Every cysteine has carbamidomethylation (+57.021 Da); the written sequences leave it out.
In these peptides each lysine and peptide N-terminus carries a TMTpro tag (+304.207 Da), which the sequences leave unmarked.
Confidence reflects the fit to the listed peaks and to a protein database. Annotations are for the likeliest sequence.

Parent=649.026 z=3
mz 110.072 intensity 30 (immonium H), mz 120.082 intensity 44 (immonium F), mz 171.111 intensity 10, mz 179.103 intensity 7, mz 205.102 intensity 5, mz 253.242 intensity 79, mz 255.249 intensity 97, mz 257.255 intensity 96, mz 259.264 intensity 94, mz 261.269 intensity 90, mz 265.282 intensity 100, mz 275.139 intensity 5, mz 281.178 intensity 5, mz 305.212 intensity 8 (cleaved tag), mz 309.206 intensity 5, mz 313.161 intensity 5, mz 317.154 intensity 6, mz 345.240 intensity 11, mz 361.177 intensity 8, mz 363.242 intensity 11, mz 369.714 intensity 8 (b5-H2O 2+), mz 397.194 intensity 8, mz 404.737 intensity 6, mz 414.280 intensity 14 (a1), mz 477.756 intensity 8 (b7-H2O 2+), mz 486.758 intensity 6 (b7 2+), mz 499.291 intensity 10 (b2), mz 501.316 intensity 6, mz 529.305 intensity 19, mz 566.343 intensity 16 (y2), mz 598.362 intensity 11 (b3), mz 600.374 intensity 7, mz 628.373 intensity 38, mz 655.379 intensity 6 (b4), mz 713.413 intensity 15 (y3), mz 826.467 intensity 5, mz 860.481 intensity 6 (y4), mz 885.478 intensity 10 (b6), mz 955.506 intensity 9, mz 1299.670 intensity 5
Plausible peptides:
1) HGVGTESLFFDK - 99%
PTMs: only the fixed ones
Formula: C77[13C]14H139N17[15N]4O25
Explained intensity: 21%
Cleavages seen: 8 of 11
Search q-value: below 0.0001
Protein match: Paired amphipathic helix protein Sin3a (Sin3a, G3H0F0)
Species: Cricetulus griseus

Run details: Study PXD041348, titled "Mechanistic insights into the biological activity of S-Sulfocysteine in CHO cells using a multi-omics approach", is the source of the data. The sample originates from Cricetulus griseus. Sample conditions: run type: fraction series; strain: CHO-K1 GS; material: cells; extract: tryptic peptides, high pH reversed-phase fraction; fraction: fraction 3. Proteins were cut into peptides with trypsin. Mass spectrometer: timsTOF Pro.